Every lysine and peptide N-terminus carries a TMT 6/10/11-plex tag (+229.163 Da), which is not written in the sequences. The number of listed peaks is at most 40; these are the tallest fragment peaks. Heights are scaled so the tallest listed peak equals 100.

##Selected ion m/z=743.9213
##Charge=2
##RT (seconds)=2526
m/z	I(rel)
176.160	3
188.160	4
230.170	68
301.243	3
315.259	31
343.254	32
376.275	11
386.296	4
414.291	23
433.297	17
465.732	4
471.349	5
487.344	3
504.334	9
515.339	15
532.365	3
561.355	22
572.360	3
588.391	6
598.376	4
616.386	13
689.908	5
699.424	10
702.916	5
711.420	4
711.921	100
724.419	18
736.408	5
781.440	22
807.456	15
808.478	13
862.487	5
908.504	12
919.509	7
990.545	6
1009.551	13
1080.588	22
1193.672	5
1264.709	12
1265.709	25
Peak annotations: whole tag = 230.17; a1 = 315.26; b1 = 343.25; y1 = 376.28; a2 = 386.30; b2 = 414.29; y2 = 433.30; a3 = 487.34; y3 = 504.33; b3 = 515.34; y4 = 561.36; a4 = 588.39; b4-H2O = 598.38; b4 = 616.39; b5-CH4SO = 699.42; precursor-CH4SO^2+ = 711.92; y5 = 724.42; y6-CH4SO = 807.46; b6-CH4SO = 862.49; y7-CH4SO = 908.50; b7-CH4SO = 919.51; b8-CH4SO = 990.55; y8-CH4SO = 1009.55; y9-CH4SO = 1080.59
First choice: IATTM[Oxidation]YGAGK
Estimated confidence: confident, 99%
Modifications: oxidation on M5
Monoisotopic mass: 1485.8267 Da
Share of listed intensity explained: 79%
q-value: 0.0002

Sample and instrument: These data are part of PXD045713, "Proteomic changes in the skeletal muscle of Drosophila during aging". The sample originates from Drosophila melanogaster. Conditions of this sample: run type: fraction series; strain: w1118; material: thorax (skeletal muscle), male; mixed conditions: age 1 week and 8 weeks; fraction: 8. Peptides were produced with trypsin as the protease. Fragmentation: HCD; instrument: Orbitrap Fusion.